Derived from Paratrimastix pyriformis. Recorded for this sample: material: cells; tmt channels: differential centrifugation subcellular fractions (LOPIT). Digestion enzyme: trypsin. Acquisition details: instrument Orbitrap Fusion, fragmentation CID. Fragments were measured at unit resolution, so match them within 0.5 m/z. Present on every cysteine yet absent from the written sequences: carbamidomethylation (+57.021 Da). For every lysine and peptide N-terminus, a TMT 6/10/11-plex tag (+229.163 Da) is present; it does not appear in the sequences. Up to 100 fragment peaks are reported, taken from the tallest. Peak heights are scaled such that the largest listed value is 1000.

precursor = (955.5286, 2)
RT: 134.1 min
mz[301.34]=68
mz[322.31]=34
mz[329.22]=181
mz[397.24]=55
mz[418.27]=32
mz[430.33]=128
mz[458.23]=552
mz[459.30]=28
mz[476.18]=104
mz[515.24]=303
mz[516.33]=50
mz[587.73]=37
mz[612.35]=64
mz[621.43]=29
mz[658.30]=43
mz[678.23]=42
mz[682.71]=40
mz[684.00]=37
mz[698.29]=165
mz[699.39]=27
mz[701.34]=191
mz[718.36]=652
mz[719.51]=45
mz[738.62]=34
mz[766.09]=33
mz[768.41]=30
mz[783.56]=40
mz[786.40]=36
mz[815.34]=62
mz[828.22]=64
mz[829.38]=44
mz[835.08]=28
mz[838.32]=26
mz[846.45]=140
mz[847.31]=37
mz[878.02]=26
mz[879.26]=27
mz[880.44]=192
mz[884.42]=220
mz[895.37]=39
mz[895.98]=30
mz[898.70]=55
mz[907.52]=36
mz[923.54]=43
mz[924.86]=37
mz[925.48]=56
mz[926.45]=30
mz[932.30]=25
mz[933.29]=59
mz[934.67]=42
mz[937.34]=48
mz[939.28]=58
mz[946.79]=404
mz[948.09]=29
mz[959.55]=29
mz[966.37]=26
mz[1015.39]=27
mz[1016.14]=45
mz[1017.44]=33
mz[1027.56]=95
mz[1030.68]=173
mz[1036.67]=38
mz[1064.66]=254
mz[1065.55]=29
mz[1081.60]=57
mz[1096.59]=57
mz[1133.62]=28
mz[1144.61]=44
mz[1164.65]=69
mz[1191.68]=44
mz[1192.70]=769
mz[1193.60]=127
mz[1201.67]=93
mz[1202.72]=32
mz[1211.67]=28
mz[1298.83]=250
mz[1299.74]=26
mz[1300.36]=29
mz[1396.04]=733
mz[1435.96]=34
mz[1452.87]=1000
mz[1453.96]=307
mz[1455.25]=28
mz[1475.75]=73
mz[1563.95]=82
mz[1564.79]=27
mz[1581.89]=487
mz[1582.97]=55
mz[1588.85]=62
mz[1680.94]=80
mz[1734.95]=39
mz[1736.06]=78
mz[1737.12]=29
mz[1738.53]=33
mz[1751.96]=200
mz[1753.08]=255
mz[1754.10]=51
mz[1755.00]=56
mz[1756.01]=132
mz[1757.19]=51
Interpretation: VEGPPGNALQPWLFR - 0.99
PTMs: only the fixed ones
Molecular formula: C87[13C]4H137N22[15N]O22
Calculated mass: 1909.0413 Da
Error: +0.7 ppm
Share of listed intensity explained: 73%
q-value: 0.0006
Neutral mass: 1909.043 Da
Ion assignments:
301.34: a1
322.31: y2
329.22: b1
418.27: y3-NH3
430.33: a2
458.23: b2
459.30: b2 13C
515.24: b3
516.33: b3 13C
612.35: b4
621.43: y4
698.29: y12++
701.34: y5-NH3
718.36: y5
719.51: y5 13C
846.45: y6
847.31: y6 13C
880.44: b7
923.54: a8
934.67: b8-NH3
946.79: prec-H2O++
959.55: y7
1030.68: y8
1036.67: a9
1064.66: b9
1065.55: b9 13C
1144.61: y9
1164.65: a10
1192.70: b10
1193.60: b10 13C
1201.67: y10
1202.72: y10 13C
1298.83: y11
1299.74: y11 13C
1396.04: y12
1452.87: y13
1453.96: y13 13C
1475.75: b12
1563.95: y14-H2O
1581.89: y14
1582.97: y14 13C
1588.85: b13
1736.06: b14
1737.12: b14 13C